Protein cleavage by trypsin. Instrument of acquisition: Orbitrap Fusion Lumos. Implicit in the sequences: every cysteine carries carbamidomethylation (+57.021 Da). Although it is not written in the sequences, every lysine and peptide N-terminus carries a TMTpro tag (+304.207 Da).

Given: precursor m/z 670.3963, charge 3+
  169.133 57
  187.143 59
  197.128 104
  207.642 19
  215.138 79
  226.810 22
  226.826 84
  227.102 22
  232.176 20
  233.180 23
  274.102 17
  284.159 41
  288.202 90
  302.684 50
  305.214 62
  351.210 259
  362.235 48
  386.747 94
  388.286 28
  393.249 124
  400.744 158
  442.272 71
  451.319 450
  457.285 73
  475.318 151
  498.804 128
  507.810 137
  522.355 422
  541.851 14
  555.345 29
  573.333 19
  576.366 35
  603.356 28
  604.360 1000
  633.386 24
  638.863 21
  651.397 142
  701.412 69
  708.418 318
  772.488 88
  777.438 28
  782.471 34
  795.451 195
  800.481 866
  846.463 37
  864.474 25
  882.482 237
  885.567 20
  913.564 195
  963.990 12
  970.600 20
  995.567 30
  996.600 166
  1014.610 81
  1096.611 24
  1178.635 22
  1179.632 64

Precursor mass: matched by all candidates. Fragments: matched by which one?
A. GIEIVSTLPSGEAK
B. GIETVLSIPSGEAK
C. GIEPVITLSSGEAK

Result: C, GIEPVITLSSGEAK. Matched b and y ions by option: 8 for A, 9 for B and 15 for C.

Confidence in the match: 0.99
Peak labels:
169.133,int(PV-28)
187.143,int(IT-28)
197.128,int(PV)
215.138,int(IT)
227.102,int(EP)
274.102,int(SGE)
305.214,tag ion
362.235,b1
451.319,y1
475.318,b2
522.355,y2
576.366,a3
604.360,b3
633.386,y3-18
651.397,y3
701.412,b4
708.418,y4
772.488,a5
777.438,y5-18
782.471,b5-18
795.451,y5
800.481,b5
864.474,y6-18
882.482,y6
885.567,a6
913.564,b6
995.567,y7
996.600,b7-18
1014.610,b7
1096.611,y8